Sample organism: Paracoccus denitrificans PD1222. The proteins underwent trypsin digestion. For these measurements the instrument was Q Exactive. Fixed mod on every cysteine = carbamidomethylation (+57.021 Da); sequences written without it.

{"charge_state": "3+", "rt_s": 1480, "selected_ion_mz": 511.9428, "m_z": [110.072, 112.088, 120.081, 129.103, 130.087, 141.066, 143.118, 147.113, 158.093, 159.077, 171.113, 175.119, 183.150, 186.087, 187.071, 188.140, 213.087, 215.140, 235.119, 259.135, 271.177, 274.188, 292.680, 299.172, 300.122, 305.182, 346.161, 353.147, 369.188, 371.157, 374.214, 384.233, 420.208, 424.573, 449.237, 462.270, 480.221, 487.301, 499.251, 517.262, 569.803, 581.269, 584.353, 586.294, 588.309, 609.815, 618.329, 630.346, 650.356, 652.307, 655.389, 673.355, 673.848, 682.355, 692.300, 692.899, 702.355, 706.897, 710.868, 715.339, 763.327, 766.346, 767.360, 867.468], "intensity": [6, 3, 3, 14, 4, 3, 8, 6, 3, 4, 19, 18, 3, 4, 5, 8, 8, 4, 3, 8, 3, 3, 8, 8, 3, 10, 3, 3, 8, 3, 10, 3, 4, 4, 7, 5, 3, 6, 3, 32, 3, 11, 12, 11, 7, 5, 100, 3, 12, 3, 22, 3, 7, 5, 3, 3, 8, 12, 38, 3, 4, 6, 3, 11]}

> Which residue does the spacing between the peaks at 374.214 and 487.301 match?
Delta = 113.087; match: leucine or isoleucine (L/I) (residue mass 113.084).

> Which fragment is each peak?
175.119 is y1, 374.214 is y3, 487.301 is y4, 584.353 is y5, 292.680 is y5^2, 655.389 is y6, 867.468 is y8, 569.803 is y10^2, 618.329 is y11^2, 682.355 is y12^2, 710.868 is y13^2, 171.113 is b2, 299.172 is b3, 158.093 is y1-17, 609.815 is y11-17^2, 673.355 is y12-18^2, 673.848 is y12-17^2, 702.355 is y13-17^2, 143.118 is a2, 271.177 is a3, 159.077 is DA-28 internal, 186.087 is GQ internal, 187.071 is DA internal, 213.087 is PD internal, 369.188 is PDR internal, 581.269 is PDRPD internal, 652.307 is PDRPDA internal, 112.088 is R-17 immonium

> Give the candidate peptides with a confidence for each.
LGQPDRPDAPIAQR - 99%

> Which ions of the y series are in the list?
y1, y3, y4, y5, y6, y8, y10, y11, y12 and y13.

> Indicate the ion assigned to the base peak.
m/z 618.329 corresponds to y11^2, i.e. the last 11 residues (PDRPDAPIAQR), charge 2+.

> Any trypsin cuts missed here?
No site was missed.